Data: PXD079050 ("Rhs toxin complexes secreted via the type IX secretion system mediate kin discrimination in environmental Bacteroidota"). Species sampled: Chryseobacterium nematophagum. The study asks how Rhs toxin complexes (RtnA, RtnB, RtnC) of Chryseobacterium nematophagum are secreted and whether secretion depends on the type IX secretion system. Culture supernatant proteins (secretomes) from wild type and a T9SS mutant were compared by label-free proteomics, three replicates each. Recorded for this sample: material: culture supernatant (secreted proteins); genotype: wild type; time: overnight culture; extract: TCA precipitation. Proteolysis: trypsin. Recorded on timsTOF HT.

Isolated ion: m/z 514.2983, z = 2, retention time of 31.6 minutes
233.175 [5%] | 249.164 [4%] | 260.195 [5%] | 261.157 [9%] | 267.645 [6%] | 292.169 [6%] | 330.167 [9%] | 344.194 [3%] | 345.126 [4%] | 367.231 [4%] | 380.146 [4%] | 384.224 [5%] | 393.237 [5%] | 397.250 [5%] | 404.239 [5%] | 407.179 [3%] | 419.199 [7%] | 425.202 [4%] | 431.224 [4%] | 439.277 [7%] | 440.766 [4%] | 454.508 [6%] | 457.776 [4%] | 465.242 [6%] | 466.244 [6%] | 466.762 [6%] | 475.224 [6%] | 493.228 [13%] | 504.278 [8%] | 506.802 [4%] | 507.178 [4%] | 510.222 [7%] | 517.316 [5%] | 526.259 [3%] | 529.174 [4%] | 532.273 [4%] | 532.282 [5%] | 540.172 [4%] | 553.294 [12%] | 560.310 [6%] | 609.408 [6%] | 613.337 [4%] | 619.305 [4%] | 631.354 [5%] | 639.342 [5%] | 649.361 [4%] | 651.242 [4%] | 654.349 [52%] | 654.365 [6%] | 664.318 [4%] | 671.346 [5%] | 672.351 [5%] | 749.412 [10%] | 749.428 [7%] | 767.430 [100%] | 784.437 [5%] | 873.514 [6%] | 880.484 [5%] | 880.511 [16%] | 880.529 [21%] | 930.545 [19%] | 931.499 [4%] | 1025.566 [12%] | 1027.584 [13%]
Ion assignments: 553.29 [y4] | 654.35 [y5 +T] | 767.43 [y6 +L] | 384.22 [y6 2+] | 880.51 [y7 +L] | 440.77 [y7 2+] | 261.16 [b2 +FL] | 749.41 [y6-H2O] | 1027.58 [precursor] | 330.17 [internal-LTD] | 380.15 [internal-TDY] | 493.23 [internal-LTDY]
Leading candidate: FLLTDYKK
Certainty: very likely
Modified residues: none; Precursor error: +6.9 ppm; Matched intensity: 45%; Bonds covered: 4 of 7; Protein: Uncharacterized protein (D1632_15610, A0A3M7L888); Organism: Chryseobacterium nematophagum; Observed mass: 1026.582 Da